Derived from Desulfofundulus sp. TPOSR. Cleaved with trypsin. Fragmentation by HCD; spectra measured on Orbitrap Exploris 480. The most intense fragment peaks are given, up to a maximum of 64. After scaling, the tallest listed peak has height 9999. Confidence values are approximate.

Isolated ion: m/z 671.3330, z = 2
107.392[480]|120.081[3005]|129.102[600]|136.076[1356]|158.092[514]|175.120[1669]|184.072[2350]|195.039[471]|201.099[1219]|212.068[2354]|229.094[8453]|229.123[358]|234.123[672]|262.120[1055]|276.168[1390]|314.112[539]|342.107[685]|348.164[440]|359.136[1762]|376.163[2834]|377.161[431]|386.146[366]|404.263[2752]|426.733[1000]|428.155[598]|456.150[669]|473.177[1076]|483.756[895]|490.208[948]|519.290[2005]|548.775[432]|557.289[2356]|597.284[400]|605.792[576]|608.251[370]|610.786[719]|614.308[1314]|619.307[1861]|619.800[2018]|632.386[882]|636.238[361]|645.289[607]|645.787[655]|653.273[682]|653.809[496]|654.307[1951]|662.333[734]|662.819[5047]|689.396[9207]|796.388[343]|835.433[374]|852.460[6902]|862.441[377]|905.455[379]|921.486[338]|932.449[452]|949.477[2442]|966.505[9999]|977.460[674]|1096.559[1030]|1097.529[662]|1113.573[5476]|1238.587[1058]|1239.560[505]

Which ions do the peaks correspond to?
120.081,imm. F
136.076,imm. Y
158.092,y1-17
175.120,y1
201.099,a2
212.068,b2-17
229.094,b2
234.123,internal NF-28
262.120,internal NF
276.168,y2
348.164,a3
359.136,b3-17
376.163,b3
404.263,y3
426.733,y7^2+
473.177,b4-17
483.756,y8^2+
490.208,b4
519.290,y4
548.775,y9-17^2+
557.289,y9^2+
614.308,y10^2+
636.238,b5-17
653.273,b5
662.333,p-18^2+
662.819,p-17^2+
689.396,y6
835.433,y7-17
852.460,y7
949.477,y8-17
966.505,y8
1113.573,y9

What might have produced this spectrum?
NNFNYGLDKTR (secure)